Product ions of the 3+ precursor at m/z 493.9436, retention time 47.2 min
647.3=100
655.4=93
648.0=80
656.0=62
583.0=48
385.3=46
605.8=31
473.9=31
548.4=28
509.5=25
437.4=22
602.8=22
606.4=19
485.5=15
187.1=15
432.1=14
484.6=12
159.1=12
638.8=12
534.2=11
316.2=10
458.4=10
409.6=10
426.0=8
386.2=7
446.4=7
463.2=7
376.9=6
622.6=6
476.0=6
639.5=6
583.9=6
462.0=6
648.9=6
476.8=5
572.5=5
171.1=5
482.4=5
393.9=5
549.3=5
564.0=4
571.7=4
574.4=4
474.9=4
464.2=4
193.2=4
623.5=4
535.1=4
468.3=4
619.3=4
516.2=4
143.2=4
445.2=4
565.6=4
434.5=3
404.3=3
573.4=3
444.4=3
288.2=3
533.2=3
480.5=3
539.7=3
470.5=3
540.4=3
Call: SVEFAGKYNVPLR (confidence 0.99)
Theoretical neutral mass: 1478.7882 Da
Precursor error: +14.0 ppm
Bonds covered: 6 of 12
Fragment assignments: y11(2+) = 647.3 | y10(2+) = 583.0 | y3 = 385.3 | y8(2+) = 473.9 | b10(2+) = 548.4 | y9(2+) = 509.5 | b2 = 187.1 | y11(3+) = 432.1 | y4 = 484.6 | a2 = 159.1 | b5 = 534.2 | b3 = 316.2 | y3 M+1 = 386.2 | b4 = 463.2 | b5 M+1 = 535.1

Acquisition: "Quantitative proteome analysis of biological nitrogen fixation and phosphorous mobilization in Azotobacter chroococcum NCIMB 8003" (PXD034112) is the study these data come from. Digested with trypsin. Data were collected with CID fragmentation on Orbitrap Fusion. Fragment m/z values are accurate only to about 0.5.